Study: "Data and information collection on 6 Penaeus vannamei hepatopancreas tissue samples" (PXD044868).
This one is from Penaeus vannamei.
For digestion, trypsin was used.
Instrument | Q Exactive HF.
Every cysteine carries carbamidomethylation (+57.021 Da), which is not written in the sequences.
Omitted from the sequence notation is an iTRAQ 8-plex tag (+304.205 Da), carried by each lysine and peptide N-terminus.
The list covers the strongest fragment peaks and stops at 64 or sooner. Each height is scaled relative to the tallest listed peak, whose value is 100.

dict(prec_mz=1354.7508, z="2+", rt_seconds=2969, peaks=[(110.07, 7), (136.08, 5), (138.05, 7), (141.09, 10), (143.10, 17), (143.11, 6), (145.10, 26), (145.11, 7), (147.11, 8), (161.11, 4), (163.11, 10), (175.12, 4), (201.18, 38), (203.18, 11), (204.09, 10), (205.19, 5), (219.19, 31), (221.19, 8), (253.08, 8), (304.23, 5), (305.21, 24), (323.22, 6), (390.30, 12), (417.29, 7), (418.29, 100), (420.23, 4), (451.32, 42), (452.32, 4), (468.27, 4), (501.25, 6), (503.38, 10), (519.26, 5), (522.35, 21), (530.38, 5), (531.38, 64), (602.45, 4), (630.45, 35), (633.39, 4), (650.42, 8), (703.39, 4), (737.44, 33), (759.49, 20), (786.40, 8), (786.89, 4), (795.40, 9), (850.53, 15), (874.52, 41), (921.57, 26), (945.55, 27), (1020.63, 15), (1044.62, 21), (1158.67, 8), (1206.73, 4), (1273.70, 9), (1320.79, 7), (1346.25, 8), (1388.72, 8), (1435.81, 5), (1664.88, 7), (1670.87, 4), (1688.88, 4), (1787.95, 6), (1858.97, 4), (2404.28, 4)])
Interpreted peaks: 451.32 is y1 +K, 522.35 is y2 +A, 650.42 is y3 +Q, 737.44 is y4 +S, 850.53 is y5 +L, 921.57 is y6 +A, 1020.63 is y7 +V, 1206.73 is y9 +SV, 1320.79 is y10 +N, 1435.81 is y11 +D, 1664.88 is y13 +ND, 418.29 is b1 +L, 531.38 is b2 +I, 630.45 is b3 +V, 759.49 is b4 +E, 874.52 is b5 +D, 945.55 is b6 +A, 1044.62 is b7 +V, 1158.67 is b8 +N, 1273.70 is b9 +D, 1388.72 is b10 +D, 1688.88 is b13 +NSV, 1787.95 is b14 +V, 1858.97 is b15 +A, 633.39 is y3-NH3, 1670.87 is b13-H2O, 390.30 is a1, 503.38 is a2, 602.45 is a3, 1346.25 is p-NH3^2+
Best match: LIVEDAVNDDNSVVALSQAK (confident)
Modifications: only the fixed ones
Molecular formula: C103[13C]14H198N30[15N]2O40
Calculated monoisotopic mass: 2707.4853 Da
Cleavages seen: 18 of 19
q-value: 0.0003
Protein: vesicle-fusing ATPase (C7M84_002897, A0A423TPP0)
Species: Penaeus vannamei
Residues the ladder does not order: S12-V13